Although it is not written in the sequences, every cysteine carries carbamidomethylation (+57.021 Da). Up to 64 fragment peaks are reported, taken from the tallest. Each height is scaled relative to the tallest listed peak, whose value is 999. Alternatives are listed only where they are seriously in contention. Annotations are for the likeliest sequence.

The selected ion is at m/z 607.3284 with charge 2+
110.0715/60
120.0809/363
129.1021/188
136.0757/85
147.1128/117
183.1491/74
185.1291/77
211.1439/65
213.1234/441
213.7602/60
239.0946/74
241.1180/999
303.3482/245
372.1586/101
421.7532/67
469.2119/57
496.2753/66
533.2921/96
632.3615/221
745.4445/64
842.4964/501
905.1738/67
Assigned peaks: {"b2": 241.1180, "y8": 842.4964, "a2": 213.1234, "y6": 632.3615, "y1-H2O": 129.1021, "y1": 147.1128, "b3": 372.1586, "y5": 533.2921, "int(PL-CO)": 183.1491, "y8^2": 421.7532, "int(PLVAD)": 496.2753, "int(PL)": 211.1439, "y7": 745.4445, "b4": 469.2119}
Matches: {"(+26.02)-VDMPLVADLSK": "85%", "other": "15%"}
Modifications: an acetaldehyde adduct on the N-terminus | Explained intensity: 75% | Observed mass: 1212.642 Da | Order not fixed by the main ion series: V1-D2, A7-S10

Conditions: Experimental condition: organism: microbial mat metagenome (Epsilon- and Gammaproteobacteria); material: filamentous microbial biofilm; setting: shallow-water marine gas vent, about 3 m depth; extract: total protein, Laemmli buffer and urea, in-gel trypsin digest; method: label-free nanoLC-MS/MS, C18, Q Exactive HF, data-dependent acquisition. enzyme=trypsin.